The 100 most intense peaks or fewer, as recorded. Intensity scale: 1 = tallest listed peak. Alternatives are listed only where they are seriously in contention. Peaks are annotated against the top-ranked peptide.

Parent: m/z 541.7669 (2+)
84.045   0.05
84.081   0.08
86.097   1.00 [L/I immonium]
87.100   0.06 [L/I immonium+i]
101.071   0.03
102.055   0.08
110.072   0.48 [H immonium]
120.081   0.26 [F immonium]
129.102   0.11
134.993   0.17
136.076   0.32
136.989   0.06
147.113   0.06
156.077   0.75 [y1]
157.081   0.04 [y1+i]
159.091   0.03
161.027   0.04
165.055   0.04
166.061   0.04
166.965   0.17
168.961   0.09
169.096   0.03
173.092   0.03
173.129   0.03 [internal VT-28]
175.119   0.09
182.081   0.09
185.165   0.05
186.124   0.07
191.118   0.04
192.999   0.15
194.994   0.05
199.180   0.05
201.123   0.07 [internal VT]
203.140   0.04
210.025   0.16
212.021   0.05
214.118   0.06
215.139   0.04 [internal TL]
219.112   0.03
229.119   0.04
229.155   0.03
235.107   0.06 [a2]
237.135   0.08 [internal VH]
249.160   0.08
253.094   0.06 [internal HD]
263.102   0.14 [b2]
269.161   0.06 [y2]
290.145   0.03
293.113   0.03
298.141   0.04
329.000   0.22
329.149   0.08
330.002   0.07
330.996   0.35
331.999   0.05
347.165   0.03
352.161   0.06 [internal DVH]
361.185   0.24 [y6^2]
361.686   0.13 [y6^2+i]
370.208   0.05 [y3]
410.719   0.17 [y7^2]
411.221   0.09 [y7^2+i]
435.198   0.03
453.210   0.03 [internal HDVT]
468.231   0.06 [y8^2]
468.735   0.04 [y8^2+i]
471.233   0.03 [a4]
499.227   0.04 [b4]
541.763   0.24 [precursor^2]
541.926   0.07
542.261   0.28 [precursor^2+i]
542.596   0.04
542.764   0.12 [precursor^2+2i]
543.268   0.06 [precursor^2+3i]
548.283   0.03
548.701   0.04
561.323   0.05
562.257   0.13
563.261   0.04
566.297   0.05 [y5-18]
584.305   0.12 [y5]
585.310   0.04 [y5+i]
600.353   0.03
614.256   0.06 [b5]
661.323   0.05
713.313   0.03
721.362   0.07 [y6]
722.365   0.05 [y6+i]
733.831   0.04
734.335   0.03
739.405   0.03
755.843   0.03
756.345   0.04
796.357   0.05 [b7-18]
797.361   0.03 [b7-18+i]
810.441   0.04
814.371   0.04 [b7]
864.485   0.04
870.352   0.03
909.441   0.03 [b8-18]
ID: FDVHDVTLH
How sure: 0.99
Molecular formula: C49H71N13O15
Calculated mass: 1081.5193 Da
Error: -0.0 ppm
Protein: Elongation factor 2 (EEF2, P13639)
Observed mass: 1081.519 Da
Termini: one end was not made by the enzyme

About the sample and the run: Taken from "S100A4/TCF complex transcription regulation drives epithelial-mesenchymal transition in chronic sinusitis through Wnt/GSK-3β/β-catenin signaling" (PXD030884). Sampled organism(s): Homo sapiens. Sample conditions: material: nasal mucosa tissue; clinical group: chronic rhinosinusitis. The protease used was trypsin. Spectra were acquired by HCD fragmentation; the instrument was Q Exactive HF.